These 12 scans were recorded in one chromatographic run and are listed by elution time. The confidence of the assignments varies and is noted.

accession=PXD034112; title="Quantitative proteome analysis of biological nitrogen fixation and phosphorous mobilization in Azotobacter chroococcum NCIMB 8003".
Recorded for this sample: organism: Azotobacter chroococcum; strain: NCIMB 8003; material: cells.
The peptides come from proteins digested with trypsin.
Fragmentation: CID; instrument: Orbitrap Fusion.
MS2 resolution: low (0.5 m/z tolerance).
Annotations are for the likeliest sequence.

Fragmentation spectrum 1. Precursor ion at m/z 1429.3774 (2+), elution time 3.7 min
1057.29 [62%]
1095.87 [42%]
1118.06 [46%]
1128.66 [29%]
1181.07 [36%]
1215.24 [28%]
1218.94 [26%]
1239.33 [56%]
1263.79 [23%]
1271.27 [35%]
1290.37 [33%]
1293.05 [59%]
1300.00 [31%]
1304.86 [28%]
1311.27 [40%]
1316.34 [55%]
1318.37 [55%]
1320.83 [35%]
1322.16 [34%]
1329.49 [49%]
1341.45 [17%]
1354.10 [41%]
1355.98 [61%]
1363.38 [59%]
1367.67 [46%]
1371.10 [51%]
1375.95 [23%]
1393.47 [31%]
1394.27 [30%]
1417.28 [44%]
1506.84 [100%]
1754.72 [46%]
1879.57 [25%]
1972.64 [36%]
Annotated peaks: nothing assigned
Candidate: unidentified
Measured neutral mass: 2856.740 Da

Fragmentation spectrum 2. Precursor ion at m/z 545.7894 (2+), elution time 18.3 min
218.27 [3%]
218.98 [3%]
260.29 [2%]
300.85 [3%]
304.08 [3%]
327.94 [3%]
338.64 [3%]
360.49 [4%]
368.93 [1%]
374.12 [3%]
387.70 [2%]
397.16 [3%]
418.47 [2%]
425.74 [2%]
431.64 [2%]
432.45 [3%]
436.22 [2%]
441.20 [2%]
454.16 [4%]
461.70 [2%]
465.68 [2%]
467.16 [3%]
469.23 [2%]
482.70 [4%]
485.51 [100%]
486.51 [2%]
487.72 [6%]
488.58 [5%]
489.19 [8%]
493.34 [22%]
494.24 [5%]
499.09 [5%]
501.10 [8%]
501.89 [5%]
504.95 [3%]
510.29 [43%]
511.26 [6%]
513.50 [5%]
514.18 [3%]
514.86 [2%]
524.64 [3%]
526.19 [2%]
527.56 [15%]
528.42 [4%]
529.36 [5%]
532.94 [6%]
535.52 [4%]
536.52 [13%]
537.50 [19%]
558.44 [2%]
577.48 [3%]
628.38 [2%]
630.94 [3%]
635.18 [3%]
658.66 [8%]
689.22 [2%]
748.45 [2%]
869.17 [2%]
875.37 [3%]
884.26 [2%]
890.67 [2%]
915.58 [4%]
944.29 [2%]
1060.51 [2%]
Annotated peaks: nothing assigned
Candidate: not identified
Measured neutral mass: 1089.564 Da

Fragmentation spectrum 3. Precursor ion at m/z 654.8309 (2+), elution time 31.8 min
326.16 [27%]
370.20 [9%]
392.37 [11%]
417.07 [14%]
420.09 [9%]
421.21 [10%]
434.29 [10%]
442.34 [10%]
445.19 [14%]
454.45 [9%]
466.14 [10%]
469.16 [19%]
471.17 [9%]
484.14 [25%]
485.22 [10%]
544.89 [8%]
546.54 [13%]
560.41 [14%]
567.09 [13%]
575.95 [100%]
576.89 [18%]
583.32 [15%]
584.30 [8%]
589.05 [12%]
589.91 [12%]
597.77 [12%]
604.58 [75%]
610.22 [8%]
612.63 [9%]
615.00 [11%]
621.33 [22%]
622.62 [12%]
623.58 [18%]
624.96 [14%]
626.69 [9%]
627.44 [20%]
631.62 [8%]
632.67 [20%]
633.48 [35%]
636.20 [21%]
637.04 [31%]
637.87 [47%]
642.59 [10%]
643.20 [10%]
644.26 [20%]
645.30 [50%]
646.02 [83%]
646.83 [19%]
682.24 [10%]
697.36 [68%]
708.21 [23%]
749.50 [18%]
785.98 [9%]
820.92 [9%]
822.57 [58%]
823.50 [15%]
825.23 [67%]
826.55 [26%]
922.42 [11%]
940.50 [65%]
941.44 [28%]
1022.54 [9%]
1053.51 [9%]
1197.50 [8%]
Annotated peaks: y3 420.09, y4 583.32, y5 697.36, y6 825.23, y7 940.50, y8 1053.51, y9²⁺ 575.95, y10²⁺ 604.58, b5 484.14, y7-H2O 922.42, b5-H2O 466.14, p-H2O²⁺ 646.02, b5 M+1 485.22, y7 M+1 941.44
Candidate: TGPLDKNYNMR
Posterior probability: 0.99
Mods: none
Chemical formula: C55H89N17O18S
Theoretical neutral mass: 1307.6292 Da
Share of listed intensity explained: 41%
Backbone bonds with an ion: 8 of 10
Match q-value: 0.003
Measured neutral mass: 1307.647 Da

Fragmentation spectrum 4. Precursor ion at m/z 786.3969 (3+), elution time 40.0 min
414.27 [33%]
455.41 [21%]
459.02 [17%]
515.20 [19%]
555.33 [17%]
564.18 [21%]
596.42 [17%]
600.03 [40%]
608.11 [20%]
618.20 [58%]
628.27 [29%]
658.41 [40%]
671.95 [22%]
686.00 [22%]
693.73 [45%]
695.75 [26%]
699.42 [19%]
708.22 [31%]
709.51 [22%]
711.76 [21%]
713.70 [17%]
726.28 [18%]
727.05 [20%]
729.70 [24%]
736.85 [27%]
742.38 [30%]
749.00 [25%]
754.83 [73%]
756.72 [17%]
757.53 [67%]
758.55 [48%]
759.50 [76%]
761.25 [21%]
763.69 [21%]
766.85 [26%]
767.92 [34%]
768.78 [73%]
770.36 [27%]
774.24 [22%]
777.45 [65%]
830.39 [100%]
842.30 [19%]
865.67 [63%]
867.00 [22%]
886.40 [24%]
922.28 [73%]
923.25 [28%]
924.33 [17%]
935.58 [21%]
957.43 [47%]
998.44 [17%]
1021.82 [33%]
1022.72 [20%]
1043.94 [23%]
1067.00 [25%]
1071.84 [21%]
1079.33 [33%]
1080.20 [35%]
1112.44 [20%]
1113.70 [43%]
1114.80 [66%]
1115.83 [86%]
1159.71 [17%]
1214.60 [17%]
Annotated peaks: y5 618.20, y15²⁺ 830.39, y16²⁺ 865.67, y17²⁺ 922.28, y18²⁺ 957.43, y19²⁺ 1021.82, y20²⁺ 1079.33, y21²⁺ 1114.80, b5 515.20, b6 628.27, b7 699.42, b8 770.36, b14²⁺ 727.05, b15²⁺ 777.45
Candidate: KADEALAAAQRAQQTADEANER
Posterior probability: 0.99
Mods: none
Chemical formula: C94H157N33O38
Theoretical neutral mass: 2356.1367 Da
Share of listed intensity explained: 30%
Backbone bonds with an ion: 11 of 21
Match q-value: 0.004
Measured neutral mass: 2356.169 Da

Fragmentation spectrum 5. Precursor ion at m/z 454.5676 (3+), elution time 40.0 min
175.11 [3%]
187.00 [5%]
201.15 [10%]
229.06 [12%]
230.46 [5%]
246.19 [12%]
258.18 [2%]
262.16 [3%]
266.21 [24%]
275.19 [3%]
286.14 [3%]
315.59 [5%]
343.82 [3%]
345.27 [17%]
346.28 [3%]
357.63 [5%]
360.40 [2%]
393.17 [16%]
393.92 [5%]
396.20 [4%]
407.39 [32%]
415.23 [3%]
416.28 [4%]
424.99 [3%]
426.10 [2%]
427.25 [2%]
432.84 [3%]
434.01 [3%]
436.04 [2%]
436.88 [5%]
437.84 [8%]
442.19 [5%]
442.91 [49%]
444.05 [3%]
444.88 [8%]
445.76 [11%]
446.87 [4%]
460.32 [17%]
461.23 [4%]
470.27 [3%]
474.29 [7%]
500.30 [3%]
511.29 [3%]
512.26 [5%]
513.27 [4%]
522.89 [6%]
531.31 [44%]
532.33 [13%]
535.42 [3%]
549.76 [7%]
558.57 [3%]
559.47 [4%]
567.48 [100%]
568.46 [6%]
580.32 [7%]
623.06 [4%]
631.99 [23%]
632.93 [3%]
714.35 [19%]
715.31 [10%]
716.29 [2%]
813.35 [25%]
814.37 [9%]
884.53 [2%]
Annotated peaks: y1 175.11, y2 246.19, y3 345.27, y4 460.32, y5 531.31, y5²⁺ 266.21, y8²⁺ 437.84, b7²⁺ 416.28, y2-NH3 229.06, b4-H2O 470.27, b6-H2O 714.35, b7-H2O 813.35, b7-H2O²⁺ 407.39, b8-H2O²⁺ 442.91, y4 M+1 461.23, y5 M+1 532.33, b6-H2O M+1 715.31, b7-H2O M+1 814.37
Candidate: EDDKPFVADVAR
Posterior probability: 0.99
Mods: none
Chemical formula: C59H92N16O21
Theoretical neutral mass: 1360.6623 Da
Share of listed intensity explained: 48%
Backbone bonds with an ion: 6 of 11
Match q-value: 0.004
Measured neutral mass: 1360.681 Da

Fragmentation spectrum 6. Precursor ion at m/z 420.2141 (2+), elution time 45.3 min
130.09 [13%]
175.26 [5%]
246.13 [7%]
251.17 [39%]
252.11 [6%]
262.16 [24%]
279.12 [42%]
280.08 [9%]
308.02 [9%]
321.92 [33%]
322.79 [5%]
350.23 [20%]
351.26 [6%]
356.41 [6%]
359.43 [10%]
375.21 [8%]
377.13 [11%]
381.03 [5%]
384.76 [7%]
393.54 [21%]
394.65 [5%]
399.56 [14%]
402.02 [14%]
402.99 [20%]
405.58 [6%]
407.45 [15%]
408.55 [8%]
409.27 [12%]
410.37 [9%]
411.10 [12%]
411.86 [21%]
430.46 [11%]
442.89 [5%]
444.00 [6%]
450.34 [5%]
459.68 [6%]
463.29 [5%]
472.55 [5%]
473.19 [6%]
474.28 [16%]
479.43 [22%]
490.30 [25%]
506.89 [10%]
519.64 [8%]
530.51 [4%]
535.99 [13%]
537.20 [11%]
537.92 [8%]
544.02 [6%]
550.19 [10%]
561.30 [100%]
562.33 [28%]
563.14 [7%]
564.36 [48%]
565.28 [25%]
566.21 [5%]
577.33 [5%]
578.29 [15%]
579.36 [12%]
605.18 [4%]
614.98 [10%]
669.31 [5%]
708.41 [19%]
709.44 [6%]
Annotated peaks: y1 175.26, y2 262.16, y3 377.13, y4 490.30, y5 561.30, y6 708.41, b2 279.12, b3 350.23, b4 463.29, b5 578.29, y4-NH3 473.19, a2 251.17, p-H2O²⁺ 411.10, b3 M+1 351.26, y5 M+1 562.33, y6 M+1 709.44
Candidate: MFALDSR
Posterior probability: 0.90
Mods: none
Chemical formula: C36H58N10O11S
Theoretical neutral mass: 838.4007 Da
Share of listed intensity explained: 40%
Backbone bonds with an ion: 6 of 6
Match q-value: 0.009
Measured neutral mass: 838.414 Da

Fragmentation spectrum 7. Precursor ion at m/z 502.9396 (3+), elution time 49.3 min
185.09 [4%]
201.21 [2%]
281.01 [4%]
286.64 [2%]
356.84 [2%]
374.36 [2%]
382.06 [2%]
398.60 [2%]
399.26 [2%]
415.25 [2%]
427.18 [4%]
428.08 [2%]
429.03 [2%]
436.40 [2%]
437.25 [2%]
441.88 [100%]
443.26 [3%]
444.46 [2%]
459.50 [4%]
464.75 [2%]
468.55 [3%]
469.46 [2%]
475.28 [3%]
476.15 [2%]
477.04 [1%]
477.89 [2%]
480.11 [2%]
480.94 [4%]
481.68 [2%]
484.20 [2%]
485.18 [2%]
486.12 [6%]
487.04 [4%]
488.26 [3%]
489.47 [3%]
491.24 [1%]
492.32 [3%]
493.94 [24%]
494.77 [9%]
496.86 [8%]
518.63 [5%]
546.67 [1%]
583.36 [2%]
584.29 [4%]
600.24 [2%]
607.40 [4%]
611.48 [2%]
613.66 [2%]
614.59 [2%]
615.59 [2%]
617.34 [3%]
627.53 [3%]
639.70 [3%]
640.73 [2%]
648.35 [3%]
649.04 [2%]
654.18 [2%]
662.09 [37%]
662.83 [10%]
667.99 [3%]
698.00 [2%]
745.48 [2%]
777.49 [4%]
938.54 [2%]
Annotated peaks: nothing assigned
Candidate: unidentified
Measured neutral mass: 1505.797 Da

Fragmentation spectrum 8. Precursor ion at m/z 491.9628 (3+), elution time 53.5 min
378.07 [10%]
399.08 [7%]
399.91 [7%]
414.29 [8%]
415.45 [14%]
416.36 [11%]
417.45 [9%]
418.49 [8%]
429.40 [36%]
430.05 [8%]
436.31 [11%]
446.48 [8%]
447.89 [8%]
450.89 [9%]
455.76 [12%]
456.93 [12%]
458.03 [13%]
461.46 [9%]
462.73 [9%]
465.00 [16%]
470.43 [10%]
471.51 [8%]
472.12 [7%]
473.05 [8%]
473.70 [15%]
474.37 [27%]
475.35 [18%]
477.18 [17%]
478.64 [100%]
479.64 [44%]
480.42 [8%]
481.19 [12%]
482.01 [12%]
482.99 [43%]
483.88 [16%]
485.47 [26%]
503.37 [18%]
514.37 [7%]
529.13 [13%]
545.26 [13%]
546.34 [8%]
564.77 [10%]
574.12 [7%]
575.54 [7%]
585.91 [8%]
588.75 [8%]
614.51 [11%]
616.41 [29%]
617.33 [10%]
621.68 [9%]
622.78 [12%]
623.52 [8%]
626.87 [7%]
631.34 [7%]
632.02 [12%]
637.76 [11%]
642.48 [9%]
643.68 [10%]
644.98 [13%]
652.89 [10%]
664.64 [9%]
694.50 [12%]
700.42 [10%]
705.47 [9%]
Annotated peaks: nothing assigned
Candidate: unknown
Measured neutral mass: 1472.867 Da

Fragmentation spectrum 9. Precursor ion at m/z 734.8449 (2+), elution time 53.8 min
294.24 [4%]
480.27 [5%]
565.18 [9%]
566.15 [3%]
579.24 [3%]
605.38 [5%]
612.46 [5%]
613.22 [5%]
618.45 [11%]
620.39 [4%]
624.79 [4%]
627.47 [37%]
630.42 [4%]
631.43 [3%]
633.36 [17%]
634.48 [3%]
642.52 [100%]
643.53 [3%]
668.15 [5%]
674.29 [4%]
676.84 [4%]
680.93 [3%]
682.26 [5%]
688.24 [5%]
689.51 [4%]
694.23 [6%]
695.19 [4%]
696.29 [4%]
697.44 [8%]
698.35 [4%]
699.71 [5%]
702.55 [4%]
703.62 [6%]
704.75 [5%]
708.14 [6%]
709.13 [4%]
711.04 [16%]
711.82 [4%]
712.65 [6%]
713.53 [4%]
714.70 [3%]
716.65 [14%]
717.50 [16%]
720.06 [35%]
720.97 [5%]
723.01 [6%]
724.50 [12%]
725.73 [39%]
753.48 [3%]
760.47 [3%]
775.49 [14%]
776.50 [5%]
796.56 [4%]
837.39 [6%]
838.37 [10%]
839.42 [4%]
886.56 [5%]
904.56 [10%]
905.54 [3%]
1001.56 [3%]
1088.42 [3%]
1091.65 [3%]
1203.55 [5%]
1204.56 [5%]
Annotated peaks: nothing assigned
Candidate: unidentified
Measured neutral mass: 1467.675 Da

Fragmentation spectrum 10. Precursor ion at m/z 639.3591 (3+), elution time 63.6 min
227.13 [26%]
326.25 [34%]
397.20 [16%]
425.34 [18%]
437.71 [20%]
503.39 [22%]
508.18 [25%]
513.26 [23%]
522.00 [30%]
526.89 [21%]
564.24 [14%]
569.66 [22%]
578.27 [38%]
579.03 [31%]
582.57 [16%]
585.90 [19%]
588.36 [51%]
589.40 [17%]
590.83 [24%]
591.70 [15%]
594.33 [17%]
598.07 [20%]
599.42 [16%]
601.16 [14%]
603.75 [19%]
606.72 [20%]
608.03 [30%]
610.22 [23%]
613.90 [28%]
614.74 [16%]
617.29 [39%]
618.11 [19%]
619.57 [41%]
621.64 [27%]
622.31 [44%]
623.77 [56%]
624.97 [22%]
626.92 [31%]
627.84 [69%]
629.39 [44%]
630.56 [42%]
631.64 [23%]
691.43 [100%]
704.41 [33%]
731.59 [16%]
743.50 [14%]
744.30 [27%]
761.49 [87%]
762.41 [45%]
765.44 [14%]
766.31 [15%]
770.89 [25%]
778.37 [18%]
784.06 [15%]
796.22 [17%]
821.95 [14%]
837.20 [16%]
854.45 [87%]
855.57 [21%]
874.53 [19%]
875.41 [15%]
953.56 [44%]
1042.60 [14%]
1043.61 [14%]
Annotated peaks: y4 503.39, y5 617.29, y6 704.41, y7 761.49, y8 874.53, y8²⁺ 437.71, y15²⁺ 821.95, b5 588.36, b9 1042.60, b9²⁺ 522.00, b10²⁺ 578.27, b11-H2O²⁺ 598.07, y5-H2O or y11-H2O²⁺ 599.42, b5 M+1 589.40, y5 M+1 618.11, y7 M+1 762.41
Candidate: WSASRIDLLLGSNSQLR
Posterior probability: 0.95
Mods: none
Chemical formula: C83H138N26O26
Theoretical neutral mass: 1915.0276 Da
Share of listed intensity explained: 27%
Backbone bonds with an ion: 7 of 16
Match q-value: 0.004
Measured neutral mass: 1915.055 Da

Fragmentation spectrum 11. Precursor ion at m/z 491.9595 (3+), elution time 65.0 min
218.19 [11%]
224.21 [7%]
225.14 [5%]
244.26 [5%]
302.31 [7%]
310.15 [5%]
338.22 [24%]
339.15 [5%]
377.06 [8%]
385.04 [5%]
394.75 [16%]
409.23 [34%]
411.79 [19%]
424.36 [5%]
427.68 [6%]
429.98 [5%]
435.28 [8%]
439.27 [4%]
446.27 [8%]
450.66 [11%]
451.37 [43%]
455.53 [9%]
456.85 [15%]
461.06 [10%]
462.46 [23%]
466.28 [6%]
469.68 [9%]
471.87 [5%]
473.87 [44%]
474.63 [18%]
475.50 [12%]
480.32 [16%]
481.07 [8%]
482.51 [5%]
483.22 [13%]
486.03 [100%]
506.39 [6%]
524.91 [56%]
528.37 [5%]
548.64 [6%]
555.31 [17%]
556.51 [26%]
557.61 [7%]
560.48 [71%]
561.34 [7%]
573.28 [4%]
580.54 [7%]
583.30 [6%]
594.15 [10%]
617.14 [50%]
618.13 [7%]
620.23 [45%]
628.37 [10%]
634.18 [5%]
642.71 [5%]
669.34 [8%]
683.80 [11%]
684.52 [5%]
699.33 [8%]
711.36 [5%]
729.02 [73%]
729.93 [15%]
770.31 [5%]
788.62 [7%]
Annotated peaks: nothing assigned
Candidate: not identified
Measured neutral mass: 1472.857 Da

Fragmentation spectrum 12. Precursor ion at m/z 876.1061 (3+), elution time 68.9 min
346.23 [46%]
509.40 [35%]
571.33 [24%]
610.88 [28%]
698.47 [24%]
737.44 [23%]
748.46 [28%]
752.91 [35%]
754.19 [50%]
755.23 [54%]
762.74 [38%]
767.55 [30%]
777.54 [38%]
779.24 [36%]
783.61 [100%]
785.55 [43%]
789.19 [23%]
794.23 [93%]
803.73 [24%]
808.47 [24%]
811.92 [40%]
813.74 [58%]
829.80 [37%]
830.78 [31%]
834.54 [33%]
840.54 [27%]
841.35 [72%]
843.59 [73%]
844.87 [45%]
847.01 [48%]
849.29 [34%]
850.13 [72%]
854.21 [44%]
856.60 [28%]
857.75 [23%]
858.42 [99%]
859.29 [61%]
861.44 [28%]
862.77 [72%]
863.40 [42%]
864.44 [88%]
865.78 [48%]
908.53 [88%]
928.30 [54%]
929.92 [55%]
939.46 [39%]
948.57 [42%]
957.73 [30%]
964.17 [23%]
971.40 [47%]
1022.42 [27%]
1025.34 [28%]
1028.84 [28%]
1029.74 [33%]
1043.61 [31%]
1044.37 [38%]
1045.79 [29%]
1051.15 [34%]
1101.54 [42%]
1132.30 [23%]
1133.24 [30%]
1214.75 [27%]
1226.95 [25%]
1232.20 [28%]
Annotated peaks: nothing assigned
Candidate: unidentified
Measured neutral mass: 2625.296 Da